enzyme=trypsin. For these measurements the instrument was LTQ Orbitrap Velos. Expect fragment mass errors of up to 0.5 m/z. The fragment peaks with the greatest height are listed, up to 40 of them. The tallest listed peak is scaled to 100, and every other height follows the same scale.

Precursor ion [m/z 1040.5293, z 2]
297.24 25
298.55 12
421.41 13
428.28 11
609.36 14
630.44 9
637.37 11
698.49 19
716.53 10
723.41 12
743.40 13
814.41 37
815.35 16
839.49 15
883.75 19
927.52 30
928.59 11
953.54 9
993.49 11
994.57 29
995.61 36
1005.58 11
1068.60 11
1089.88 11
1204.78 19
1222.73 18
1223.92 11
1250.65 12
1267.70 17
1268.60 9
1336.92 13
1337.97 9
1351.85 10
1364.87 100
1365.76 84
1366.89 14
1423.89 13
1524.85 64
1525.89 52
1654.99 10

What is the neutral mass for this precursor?
2079.044 Da, which is the difference m/z − 1.00728 multiplied by 2.

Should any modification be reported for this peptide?
Yes. To be listed: carbamidomethylation on C6.

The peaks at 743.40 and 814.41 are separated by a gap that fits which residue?
The residue matching the gap of 71.01 is alanine (A), residue mass 71.04.

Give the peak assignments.
y11: 1364.87
y11 isotope: 1365.76
y12: 1524.85
y12 isotope: 1525.89
y6: 814.41
y7: 927.52
b3-H2O: 297.24
y14^2: 883.75
b6-H2O: 698.49
y10: 1267.70
y6 isotope: 815.35
y5: 743.40
y10-NH3: 1250.65
y7 isotope: 928.59
b4: 428.28
b6: 716.53
y10 isotope: 1268.60
b16^2: 953.54

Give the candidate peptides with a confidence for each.
EANLKC(+57.02)PQIVIAFYEER
Match probability: 0.99
Also possible: none

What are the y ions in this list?
y5, y6, y7, y10, y11, y12 and y14.